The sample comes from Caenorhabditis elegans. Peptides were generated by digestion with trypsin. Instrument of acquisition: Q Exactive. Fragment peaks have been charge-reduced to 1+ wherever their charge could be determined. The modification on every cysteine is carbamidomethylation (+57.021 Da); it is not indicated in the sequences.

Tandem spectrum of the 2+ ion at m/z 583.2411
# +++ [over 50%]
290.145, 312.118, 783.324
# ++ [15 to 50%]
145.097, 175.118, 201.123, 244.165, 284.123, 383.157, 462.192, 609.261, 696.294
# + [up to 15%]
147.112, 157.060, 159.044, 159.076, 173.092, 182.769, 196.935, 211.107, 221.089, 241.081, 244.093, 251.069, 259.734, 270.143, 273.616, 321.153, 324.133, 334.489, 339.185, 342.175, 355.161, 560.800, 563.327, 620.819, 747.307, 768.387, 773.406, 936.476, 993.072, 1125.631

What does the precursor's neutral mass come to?
By the relation M = (m/z − 1.00728) × 2, M is 1164.468 Da.

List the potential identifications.
  [Gln->pyro-Glu]-QEAASSFGDDR [very high]

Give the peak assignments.
internal AS	159.076
y1	175.118
b2	241.081
a3	284.123
y2	290.145
b3	312.118
a4	355.161
b4	383.157
y4	462.192
y5	609.261
y6	696.294
y7	783.324

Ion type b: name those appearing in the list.
b2, b3 and b4.